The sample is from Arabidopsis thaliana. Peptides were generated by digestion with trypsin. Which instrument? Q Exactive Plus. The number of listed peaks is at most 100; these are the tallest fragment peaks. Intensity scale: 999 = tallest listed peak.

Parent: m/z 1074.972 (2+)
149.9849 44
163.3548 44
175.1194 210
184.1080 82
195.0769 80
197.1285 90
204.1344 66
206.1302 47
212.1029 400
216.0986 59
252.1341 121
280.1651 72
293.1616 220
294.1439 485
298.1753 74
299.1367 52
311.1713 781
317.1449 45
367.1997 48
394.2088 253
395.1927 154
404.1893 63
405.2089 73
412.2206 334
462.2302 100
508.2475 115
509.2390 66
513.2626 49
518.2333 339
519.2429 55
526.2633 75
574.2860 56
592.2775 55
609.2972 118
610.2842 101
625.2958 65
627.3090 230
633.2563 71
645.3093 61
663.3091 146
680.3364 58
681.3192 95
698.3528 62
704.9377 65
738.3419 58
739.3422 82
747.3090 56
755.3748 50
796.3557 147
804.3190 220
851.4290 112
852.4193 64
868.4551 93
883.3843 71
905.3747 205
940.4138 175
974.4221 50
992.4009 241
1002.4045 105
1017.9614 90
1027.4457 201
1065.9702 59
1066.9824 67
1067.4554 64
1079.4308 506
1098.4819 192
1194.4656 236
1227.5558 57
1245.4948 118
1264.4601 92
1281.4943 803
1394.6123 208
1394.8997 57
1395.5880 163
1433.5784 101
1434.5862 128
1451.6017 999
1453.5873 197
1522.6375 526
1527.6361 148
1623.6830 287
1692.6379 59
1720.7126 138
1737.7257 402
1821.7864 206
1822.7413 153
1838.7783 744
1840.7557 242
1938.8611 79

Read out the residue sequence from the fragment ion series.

The neutral mass of the precursor (m/z 1074.972, 2+) is 2147.929 Da.

y-ion series, C-terminus onward, starting at 19.018 (water plus a proton):
y1 175.1194: +156.1016 = R
y3 404.1893: +229.0699 = possibly D + N
y4 518.2333: +114.0440 = N
y5 633.2563: +115.0230 = D
y6 747.3090: +114.0527 = N
y7 804.3190: +57.0100 = G
y8 905.3747: +101.0557 = T
y9 992.4009: +87.0262 = S
y10 1079.4308: +87.0299 = S
y11 1194.4656: +115.0348 = D
y12 1281.4943: +87.0287 = S
y14 1451.6017: +170.1074 = possibly A + V, or G + L/I
y15 1522.6375: +71.0358 = A
y16 1623.6830: +101.0455 = T
y17 1737.7257: +114.0427 = N
y18 1838.7783: +101.0526 = T
Step from the final y ion to the whole peptide (MH+): 310.16 = an open gap

Beginning at a proton (1.007), read the b ions from the N-terminus:
b2 212.1029: +211.0956 = possibly N + P
b3 311.1713: +99.0684 = V
b4 412.2206: +101.0493 = T
b5 526.2633: +114.0427 = N
b6 627.3090: +101.0457 = T
b7 698.3528: +71.0438 = A
b8 755.3748: +57.0220 = G
b9 868.4551: +113.0803 = L/I

Partial sequence: [211.0956 Da]VTNTAGLSDSSTGNDN[229.0699 Da]R. Mass does not tell L from I, so L stands for either.

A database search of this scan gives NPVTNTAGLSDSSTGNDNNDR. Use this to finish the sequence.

- NP: calculated 211.096, observed 211.0956
- ND: calculated 229.070, observed 229.0699
Peptide mass: 2147.932 Da (calculated).

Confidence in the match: 99%
Annotation:
- 1451.6017: y14+
- 1281.4943: y12+
- 311.1713: b3+
- 1838.7783: y18+
- 1522.6375: y15+
- 1079.4308: y10+
- 294.1439: b3-NH3+
- 1737.7257: y17+
- 212.1029: b2+
- 518.2333: y4+
- 412.2206: b4+
- 1623.6830: y16+
- 394.2088: b4-H2O+
- 992.4009: y9+
- 1194.4656: y11+
- 627.3090: b6+
- 804.3190: y7+
- 293.1616: b3-H2O+
- 175.1194: y1+
- 905.3747: y8+
- 395.1927: b4-NH3+
- 1720.7126: y17-NH3+
- 1434.5862: y14-NH3+
- 609.2972: b6-H2O+
- 508.2475: b5-H2O+
- 851.4290: b9-NH3+
- 1433.5784: y14-H2O+
- 610.2842: b6-NH3+
- 681.3192: b7-NH3+
- 868.4551: b9+
- 1264.4601: y12-NH3+
- 1017.9614: y20++
- 197.1285: internal PV
- 184.1080: a2+
- 195.0769: b2-NH3+
- 526.2633: b5+
- 298.1753: internal PVT
- 280.1651: internal PVT-H2O
- 633.2563: y5+
- 509.2390: b5-NH3+
- 404.1893: y3+
- 698.3528: b7+
- 1065.9702: prec-H2O++
- 216.0986: internal TN
- 680.3364: b7-H2O+
- 738.3419: b8-NH3+
- 1227.5558: b13-NH3+
- 747.3090: y6+
- 299.1367: internal TNT-H2O
- 755.3748: b8+
- 317.1449: internal TNT